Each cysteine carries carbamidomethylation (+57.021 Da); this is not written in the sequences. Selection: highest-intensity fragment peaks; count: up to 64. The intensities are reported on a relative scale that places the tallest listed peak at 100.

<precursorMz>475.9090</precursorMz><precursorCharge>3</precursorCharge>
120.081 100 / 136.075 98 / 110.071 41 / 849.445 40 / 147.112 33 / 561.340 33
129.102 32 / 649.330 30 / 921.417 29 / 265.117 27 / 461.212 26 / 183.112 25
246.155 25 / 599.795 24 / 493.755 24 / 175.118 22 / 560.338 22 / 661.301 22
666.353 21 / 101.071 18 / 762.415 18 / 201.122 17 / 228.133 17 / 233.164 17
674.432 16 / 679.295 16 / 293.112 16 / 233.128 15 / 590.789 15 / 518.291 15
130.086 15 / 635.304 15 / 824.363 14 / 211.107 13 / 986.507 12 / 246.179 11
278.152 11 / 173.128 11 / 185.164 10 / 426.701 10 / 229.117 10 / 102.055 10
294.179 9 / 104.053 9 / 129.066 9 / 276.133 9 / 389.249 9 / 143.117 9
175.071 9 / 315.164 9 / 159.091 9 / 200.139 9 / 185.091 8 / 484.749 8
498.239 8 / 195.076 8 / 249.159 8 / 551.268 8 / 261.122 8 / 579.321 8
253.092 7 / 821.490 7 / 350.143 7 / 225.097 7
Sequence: INPDHSIMETLR (99%)
Modifications: none
Intensity explained: 28%
Bonds covered: 9 of 11
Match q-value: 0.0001
Precursor neutral mass: 1424.705 Da
Peptide ends: one end was not made by the enzyme
Residues whose order the peaks leave open: I1-N2, T10-L11
Assignments: 102.06 (E immonium), 104.05 (M immonium), 110.07 (H immonium), 175.12 (y1), 200.14 (a2), 211.11 (b2-NH3), 228.13 (b2), 350.14 (int PDH), 389.25 (y3), 484.75 (y8-H2O++), 493.76 (y8++), 518.29 (y4), 551.27 (y9++), 590.79 (y10-H2O++), 599.80 (y10++), 649.33 (y5), 762.42 (y6), 849.45 (y7), 986.51 (y8)

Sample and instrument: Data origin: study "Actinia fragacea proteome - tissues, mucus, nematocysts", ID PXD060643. The sample was obtained from Actinia fragacea. Experimental condition: extract: SDT buffer protein extract, trypsin digest. Proteolysis was carried out with trypsin. MS/MS on Q Exactive HF, fragmentation by HCD.